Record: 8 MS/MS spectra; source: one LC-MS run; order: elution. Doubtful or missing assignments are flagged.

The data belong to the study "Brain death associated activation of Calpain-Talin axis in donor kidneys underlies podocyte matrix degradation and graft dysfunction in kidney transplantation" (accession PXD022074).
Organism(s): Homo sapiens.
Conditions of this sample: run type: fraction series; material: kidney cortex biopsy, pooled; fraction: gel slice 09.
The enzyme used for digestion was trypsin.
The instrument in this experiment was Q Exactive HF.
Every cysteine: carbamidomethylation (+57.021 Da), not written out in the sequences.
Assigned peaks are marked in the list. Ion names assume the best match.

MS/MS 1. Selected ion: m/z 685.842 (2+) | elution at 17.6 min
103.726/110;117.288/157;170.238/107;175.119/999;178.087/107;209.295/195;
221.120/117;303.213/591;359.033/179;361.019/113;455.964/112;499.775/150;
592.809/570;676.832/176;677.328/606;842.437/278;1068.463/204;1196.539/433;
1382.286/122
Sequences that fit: none found
Precursor neutral mass: 1369.669 Da

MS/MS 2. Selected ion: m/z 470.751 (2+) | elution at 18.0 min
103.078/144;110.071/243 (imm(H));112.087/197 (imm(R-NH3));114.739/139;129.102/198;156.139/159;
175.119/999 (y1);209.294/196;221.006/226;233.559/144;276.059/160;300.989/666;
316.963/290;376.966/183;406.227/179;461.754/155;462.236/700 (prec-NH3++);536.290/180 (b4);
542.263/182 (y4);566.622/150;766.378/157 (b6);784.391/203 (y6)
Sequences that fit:
* RLEHTER | medium
Precursor neutral mass: 939.487 Da

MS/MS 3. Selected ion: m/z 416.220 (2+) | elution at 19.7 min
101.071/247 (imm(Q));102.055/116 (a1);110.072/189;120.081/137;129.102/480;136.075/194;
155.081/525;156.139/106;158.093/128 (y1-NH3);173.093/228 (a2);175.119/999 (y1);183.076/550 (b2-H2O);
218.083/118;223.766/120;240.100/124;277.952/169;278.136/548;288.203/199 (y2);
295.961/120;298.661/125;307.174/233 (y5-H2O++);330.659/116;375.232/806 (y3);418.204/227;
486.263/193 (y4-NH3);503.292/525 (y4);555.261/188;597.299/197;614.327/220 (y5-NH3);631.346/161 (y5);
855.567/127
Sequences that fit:
* EAQQSLR | fairly high
Modified residues: none
Backbone bonds with an ion: 5 of 6
Precursor neutral mass: 830.425 Da
Order not shown by the fragments: E1-A2

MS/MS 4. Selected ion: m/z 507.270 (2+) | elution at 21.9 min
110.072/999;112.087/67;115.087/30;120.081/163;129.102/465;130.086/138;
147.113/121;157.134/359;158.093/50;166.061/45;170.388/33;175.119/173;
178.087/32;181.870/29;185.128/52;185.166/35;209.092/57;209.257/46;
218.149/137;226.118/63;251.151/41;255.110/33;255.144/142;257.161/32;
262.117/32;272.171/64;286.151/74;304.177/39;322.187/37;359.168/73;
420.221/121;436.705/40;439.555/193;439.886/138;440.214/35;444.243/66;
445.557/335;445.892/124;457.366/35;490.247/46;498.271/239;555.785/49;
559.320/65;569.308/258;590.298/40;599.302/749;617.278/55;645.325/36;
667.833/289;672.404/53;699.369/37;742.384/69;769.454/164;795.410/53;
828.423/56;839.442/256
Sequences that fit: unidentified
Precursor neutral mass: 1012.525 Da

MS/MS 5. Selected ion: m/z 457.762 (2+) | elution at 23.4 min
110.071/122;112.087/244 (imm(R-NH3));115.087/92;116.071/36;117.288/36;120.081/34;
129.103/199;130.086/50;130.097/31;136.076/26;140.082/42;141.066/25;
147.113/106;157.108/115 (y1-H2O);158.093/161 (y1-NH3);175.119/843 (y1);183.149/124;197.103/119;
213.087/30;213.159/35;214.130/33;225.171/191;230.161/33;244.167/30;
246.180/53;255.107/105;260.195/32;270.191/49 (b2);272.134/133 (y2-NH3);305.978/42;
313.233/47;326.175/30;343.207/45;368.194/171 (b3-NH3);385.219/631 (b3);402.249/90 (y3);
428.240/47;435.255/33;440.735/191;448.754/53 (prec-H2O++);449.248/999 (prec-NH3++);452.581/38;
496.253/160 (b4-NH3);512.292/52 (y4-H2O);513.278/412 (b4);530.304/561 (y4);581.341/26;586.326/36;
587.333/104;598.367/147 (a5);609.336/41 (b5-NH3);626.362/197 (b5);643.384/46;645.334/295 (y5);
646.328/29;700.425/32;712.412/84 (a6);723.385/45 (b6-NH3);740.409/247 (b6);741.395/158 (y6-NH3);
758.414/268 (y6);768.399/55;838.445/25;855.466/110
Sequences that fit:
* RIDQLNR | fairly high
Modified residues: none
Backbone bonds with an ion: 6 of 6
Precursor neutral mass: 913.509 Da
Order not shown by the fragments: none

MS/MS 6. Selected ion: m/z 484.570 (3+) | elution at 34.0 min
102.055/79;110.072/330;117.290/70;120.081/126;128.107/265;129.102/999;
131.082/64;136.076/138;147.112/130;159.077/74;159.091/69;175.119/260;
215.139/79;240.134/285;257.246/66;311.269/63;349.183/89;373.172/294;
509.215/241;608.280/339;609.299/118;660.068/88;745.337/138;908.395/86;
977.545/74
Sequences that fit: no confident match
Precursor neutral mass: 1450.688 Da

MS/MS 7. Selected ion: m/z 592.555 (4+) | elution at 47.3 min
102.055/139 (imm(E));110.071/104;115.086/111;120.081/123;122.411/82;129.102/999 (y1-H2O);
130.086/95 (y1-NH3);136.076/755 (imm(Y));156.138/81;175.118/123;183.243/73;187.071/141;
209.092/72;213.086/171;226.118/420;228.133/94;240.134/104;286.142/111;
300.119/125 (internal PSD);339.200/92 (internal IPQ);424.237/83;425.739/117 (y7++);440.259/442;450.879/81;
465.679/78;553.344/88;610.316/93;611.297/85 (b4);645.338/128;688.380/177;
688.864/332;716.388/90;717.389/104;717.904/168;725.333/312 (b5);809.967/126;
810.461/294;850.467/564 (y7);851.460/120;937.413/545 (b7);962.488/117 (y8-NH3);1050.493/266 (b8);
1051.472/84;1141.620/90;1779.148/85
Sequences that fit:
* YYRQNPDIPQLEPSDYLKK | fairly high
Modified residues: none
Backbone bonds with an ion: 5 of 18
Precursor neutral mass: 2366.191 Da
Order not shown by the fragments: Y1-Q4, P6-D7, P9-E12, P13-K19

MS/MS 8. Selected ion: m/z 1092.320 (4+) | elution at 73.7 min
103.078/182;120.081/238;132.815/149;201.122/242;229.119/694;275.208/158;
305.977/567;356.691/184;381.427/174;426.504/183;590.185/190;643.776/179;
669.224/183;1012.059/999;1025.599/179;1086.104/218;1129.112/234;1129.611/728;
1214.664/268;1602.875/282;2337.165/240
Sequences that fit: unidentified
Precursor neutral mass: 4365.251 Da